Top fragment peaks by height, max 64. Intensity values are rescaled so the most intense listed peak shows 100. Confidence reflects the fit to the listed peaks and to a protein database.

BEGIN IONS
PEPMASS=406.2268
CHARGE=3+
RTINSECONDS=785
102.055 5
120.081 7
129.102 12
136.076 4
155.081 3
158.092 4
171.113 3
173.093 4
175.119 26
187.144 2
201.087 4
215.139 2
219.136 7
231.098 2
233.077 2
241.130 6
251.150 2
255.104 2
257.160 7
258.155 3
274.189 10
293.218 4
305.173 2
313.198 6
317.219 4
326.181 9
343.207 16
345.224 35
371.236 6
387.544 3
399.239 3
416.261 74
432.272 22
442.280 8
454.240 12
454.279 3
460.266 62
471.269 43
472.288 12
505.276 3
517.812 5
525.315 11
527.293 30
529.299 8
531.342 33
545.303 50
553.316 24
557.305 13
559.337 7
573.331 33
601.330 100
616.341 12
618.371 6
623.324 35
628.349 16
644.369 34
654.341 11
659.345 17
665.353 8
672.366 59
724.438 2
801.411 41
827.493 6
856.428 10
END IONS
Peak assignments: 175.119 y1, 274.189 y2, 345.224 y3, 416.261 y4, 545.303 y5, 616.341 y6, 258.155 b2, 371.236 b3, 472.288 b4, 601.330 b5, 672.366 b6, 801.411 b7, 158.092 y1-NH3, 257.160 y2-NH3, 399.239 y4-NH3, 527.293 y5-H2O, 241.130 b2-NH3, 454.279 b4-H2O, 573.331 a5, 644.369 a6, 171.113 internal AV, 173.093 internal EA-CO, 187.144 internal LT-CO, 201.087 internal EA, 215.139 internal LT, 231.098 internal TE, 102.055 imm(E)
ID: TRLTEAEAAVR
Posterior probability: 99%
Lower-ranked matches: none in contention
Formula: C50H89N17O18 | Precursor error: +1.2 ppm | Intensity explained: 56% | Cleavages seen: 9 of 10 | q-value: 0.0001 | From protein: Uncharacterized protein (CHLRE_16g696000v5, A0A2K3CS95) | Protein positions: 183-193 | Neutral mass: 1215.659 Da

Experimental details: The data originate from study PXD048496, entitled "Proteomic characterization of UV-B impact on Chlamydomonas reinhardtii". Organism(s): Chlamydomonas reinhardtii. Experimental condition: material: cells, membrane-enriched pellet; treatment: control (UV-B blocked); time: 16 h; medium: High Salt Medium. Protease: trypsin. Instrument used: Q Exactive HF.